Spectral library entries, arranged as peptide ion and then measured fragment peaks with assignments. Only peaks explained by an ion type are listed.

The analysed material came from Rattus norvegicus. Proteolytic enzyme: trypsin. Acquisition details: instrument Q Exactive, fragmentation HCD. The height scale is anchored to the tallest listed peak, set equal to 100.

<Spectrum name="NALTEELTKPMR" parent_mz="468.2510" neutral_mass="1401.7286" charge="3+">
<mz>157.133 158.093 175.119 185.129 186.087 187.144 197.129 203.103 213.087 215.139 231.098 259.094 299.172 360.140 373.222 403.212 437.744 473.222 531.303 552.788 609.329 632.354 745.438 874.482 1003.523 1104.574</mz>
<intensity>20.1 100.0 65.7 12.9 42.7 23.8 23.8 31.6 10.8 23.4 37.7 16.2 14.4 24.6 10.6 99.9 22.6 12.0 39.0 47.9 18.0 86.5 44.5 46.2 29.2 13.4</intensity>
<label>"int(AL-CO)" "a2" "y1" "int(AL)" "b2" "int(LT-CO)" "int(LT-H2O)" "int(TE-CO)" "int(TE-H2O)" "int(LT)" "int(TE)" "int(EE)" "b3" "int(TEE)" "y6 2+" "y3" "y7 2+" "int(LTEE)" "y4" "y9 2+" "y10 2+" "y5" "y6" "y7" "y8" "y9"</label>
</Spectrum>
Confidence: 0.99

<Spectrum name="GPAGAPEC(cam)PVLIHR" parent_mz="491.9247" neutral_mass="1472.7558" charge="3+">
<mz>155.081 175.119 226.118 312.178 354.177 387.133 425.261 538.345 560.800 734.467 740.308 894.496</mz>
<intensity>52.4 100.0 25.2 19.9 19.2 30.2 25.9 55.2 25.1 83.1 19.0 30.4</intensity>
<label>"b2" "y1" "b3" "y2" "b5" "int(PEC(cam))" "y3" "y4" "y9 2+" "y6" "b8" "y7"</label>
</Spectrum>
Confidence: 0.99